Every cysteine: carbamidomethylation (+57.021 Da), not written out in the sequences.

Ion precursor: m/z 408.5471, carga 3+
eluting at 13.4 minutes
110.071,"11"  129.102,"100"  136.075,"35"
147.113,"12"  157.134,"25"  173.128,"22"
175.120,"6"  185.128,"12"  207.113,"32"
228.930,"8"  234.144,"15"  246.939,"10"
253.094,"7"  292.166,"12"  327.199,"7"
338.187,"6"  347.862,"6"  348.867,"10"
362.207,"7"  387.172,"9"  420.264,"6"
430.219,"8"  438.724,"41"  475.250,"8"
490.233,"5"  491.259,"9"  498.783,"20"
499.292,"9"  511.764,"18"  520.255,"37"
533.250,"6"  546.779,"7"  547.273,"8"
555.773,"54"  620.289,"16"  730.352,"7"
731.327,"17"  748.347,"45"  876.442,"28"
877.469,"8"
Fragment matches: y1-18 at 129.102, imm. Y at 136.075, y1 at 147.113, a2 at 157.134, b2 at 185.128, y2 at 234.144, YK internal at 292.166, y3 at 362.207, y7^2 at 438.724, AYKQ internal at 491.259, y8^2 at 520.255, y9^2 at 555.773, y5 at 620.289, y6-17 at 731.327, y6 at 748.347, y7 at 876.442
Peptide call: LAYKQEEQSK [99%]
Modified residues: none
Elemental formula: C53H86N14O19
Calculated mass: 1222.6194 Da
Precursor error: +0.1 ppm
Share of listed intensity explained: 66%
Source protein: Phosphatidylinositol-3-phosphate phosphatase MTMR1 (MTMR1, Q13613)
Residues: 184-193
Species: Homo sapiens
Measured neutral mass: 1222.619 Da
Residues whose order the peaks leave open: none

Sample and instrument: Material from Homo sapiens was analysed. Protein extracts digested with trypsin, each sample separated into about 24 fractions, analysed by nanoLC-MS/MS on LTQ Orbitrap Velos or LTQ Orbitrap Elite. The protease used was trypsin. The fragmentation method was HCD.